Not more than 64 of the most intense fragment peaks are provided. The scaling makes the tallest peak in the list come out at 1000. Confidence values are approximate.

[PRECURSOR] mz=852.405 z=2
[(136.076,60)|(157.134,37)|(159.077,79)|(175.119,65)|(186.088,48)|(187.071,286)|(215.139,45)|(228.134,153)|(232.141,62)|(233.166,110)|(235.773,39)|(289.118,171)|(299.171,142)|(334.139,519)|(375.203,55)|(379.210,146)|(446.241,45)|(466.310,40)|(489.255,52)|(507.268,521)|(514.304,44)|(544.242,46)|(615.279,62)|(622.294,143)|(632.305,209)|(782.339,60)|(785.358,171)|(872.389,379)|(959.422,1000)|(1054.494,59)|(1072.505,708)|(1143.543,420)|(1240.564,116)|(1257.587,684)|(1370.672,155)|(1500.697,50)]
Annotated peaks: y_1 = 175.12, y_2 = 232.14, y_3 = 379.21, y_4 = 507.27, y_5 = 622.29, y_6 = 785.36, y_7 = 872.39, y_8 = 959.42, y_9 = 1072.51, y_10 = 1143.54, y_11 = 1257.59, y_12 = 1370.67, b_2 = 187.07, b_3 = 334.14, b_6 = 632.31, y_4-H2O = 489.26, y_9-H2O = 1054.49, y_11-NH3 = 1240.56, b_5-NH3 = 544.24, b_6-NH3 = 615.28, a_2 = 159.08, NA internal = 186.09, IN internal = 228.13, INA internal = 299.17, FIN internal = 375.20, AFIN internal = 446.24, Imm-Y = 136.08
Match: DAFINALSSYDQFGR
Estimated confidence: very high, 99%
Share of listed intensity explained: 91%; Bond coverage: 13 of 14; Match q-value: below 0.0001; From protein: chitinase (KK1_013820, A0A151SUD1); Protein's organism: Cajanus cajan; Measured neutral mass: 1702.795 Da; Residues the ladder does not order: D1-A2

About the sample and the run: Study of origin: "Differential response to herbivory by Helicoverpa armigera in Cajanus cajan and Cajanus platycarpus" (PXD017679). Material from Cajanus cajan was analysed. The sample: material: leaf. The digestion used trypsin. Spectrometer: Q Exactive HF.